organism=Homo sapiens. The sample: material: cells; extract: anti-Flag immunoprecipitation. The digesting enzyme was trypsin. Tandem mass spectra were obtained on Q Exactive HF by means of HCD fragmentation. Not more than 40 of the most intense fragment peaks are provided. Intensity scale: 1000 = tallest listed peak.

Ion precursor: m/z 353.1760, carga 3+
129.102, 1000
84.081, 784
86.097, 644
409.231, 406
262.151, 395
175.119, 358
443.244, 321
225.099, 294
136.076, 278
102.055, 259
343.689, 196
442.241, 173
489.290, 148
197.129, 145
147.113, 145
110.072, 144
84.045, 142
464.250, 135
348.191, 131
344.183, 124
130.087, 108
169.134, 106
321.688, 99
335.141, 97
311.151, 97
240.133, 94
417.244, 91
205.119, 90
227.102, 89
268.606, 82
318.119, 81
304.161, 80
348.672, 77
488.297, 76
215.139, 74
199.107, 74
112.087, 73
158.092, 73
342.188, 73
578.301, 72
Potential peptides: {"M[Oxidation]HHNIPHR": "90%"}
PTMs: oxidation on M1
Chemical formula: C44H68N18O11S
Calculated monoisotopic mass: 1056.5036 Da
Error: +2.5 ppm
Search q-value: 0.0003
Observed mass: 1056.506 Da
Order not shown by the fragments: H2-N4, P6-H7
Marked peaks: 175.119 -> y1 +R | 409.231 -> y3 +PH | 205.119 -> y3²⁺ | 304.161 -> y7³⁺ | 268.606 -> b4²⁺ | 158.092 -> y1-NH3 | 86.097 -> Imm-L/I | 110.072 -> Imm-H | 112.087 -> Imm-R-NH3